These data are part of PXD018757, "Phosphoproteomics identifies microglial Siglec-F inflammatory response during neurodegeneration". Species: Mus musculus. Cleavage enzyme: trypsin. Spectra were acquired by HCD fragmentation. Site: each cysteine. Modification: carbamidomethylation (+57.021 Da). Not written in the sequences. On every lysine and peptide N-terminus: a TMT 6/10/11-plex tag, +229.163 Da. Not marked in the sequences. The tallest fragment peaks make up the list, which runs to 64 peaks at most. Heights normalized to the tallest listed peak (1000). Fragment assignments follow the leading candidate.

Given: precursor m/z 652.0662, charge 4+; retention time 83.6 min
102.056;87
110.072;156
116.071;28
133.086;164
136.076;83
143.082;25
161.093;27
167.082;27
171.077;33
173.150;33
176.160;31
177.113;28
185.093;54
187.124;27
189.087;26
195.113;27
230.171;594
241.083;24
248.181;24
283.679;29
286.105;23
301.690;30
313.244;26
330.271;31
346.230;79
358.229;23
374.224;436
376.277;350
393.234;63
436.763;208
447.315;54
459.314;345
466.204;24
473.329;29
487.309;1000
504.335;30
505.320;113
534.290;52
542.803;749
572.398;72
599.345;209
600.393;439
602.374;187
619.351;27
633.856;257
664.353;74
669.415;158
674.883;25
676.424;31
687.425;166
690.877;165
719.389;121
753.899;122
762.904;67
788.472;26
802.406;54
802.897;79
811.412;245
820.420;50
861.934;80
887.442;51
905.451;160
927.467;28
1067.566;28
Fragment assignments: 102.056 = immonium E, 161.093 = int. ST-CO, 171.077 = int. ST-H2O, 189.087 = int. ST, 230.171 = tag ion, 301.690 = y3 2+, 346.230 = a2, 374.224 = b2, 376.277 = y1, 436.763 = y5 2+, 459.314 = a3, 487.309 = b3, 505.320 = y2, 534.290 = y7-NH3 2+, 542.803 = y7 2+, 572.398 = a4, 599.345 = y8 2+, 600.393 = b4, 602.374 = y3, 633.856 = y9-H3PO4 2+, 669.415 = b5-H2O, 687.425 = b5, 690.877 = y10-H3PO4 2+, 719.389 = y11-H3PO4 2+, 788.472 = b6, 1067.566 = y7-NH3
Ranked matches:
* GSLISTDS(ph)GNS(ph)LPDRNPEK (0.60)
* GSLIST(ph)DSGNS(ph)LPDRNPEK (0.35)
* GSLIS(ph)TDSGNS(ph)LPDRNPEK (0.05)
Source protein: Dedicator of cytokinesis protein 9 (Dock9, Q8BIK4)
Location: 1263-1281
Species: Mus musculus
Observed mass: 2604.236 Da